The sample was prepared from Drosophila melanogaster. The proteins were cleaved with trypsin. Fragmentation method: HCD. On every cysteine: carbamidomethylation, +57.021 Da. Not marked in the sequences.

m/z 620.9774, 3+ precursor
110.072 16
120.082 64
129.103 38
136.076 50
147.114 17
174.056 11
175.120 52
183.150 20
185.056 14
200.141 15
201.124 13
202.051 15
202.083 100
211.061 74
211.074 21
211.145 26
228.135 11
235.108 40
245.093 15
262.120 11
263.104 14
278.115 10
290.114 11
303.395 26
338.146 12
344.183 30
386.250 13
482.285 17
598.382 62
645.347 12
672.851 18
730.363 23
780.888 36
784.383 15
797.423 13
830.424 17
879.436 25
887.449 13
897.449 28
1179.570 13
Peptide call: SNVTDLVMQCDPLGRR [very likely, 90%]
Modifications: only the fixed ones
Molecular formula: C75H129N25O26S2
Calculated mass: 1859.8982 Da
Precursor neutral mass: 1859.910 Da
Residues whose order the peaks leave open: L6-D11, P12-R15
Annotated peaks: 175.120 = y1, 185.056 = b2-NH3, 202.083 = b2, 598.382 = y5, 672.851 = y11²⁺, 730.363 = y12²⁺, 780.888 = y13²⁺, 830.424 = y14²⁺, 887.449 = y15²⁺